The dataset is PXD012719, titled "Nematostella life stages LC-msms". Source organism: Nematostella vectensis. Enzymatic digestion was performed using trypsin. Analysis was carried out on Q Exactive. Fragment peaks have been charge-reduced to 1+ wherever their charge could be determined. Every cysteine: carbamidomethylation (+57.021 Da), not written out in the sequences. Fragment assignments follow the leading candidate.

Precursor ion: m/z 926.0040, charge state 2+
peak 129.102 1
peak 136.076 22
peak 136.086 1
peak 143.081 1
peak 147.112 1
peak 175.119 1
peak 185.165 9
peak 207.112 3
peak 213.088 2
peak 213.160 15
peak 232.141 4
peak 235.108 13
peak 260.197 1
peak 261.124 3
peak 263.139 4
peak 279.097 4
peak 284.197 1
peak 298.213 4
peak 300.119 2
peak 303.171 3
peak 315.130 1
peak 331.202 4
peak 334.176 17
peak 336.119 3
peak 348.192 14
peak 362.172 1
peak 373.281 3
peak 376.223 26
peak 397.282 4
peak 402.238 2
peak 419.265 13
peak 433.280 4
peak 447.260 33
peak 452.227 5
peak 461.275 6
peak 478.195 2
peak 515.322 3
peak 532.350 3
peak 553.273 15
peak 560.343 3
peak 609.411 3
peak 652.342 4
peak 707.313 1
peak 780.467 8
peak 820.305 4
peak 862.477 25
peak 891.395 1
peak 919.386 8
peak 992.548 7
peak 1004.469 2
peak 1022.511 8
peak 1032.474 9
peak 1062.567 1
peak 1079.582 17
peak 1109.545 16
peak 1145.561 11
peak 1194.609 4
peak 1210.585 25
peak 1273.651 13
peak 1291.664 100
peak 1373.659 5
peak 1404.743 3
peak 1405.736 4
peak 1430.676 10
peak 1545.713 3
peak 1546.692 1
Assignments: 147.112 is y1, 260.197 is y2, 373.281 is y3, 609.411 is y5, 780.467 is y7, 992.548 is y9, 1079.582 is y10, 1194.609 is y11, 1291.664 is y12, 1404.743 is y13, 213.160 is b2, 376.223 is b3, 447.260 is b4, 560.343 is b5, 129.102 is y1-H2O, 1062.567 is y10-NH3, 1273.651 is y12-H2O, 185.165 is a2, 419.265 is a4, 532.350 is a5, 207.112 is int YA-CO, 213.088 is int PD, 235.108 is int YA, 263.139 is int VY, 300.119 is int PDS, 334.176 is int VYA, 348.192 is int YAL, 136.076 is immonium Y, 1405.736 is y13 iso1
Proposed sequence: IVYALPDSPDGNHVLLK (firm)
PTMs: none
Chemical formula: C85H135N21O25
Calculated mass: 1849.9938 Da
Mass error: -0.2 ppm
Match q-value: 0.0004
Source protein: PurE domain-containing protein (NEMVEDRAFT_v1g142804, A7T273)
Measured neutral mass: 1849.993 Da
Order not shown by the fragments: I1-V2, P9-D10, G11-N12, H13-V14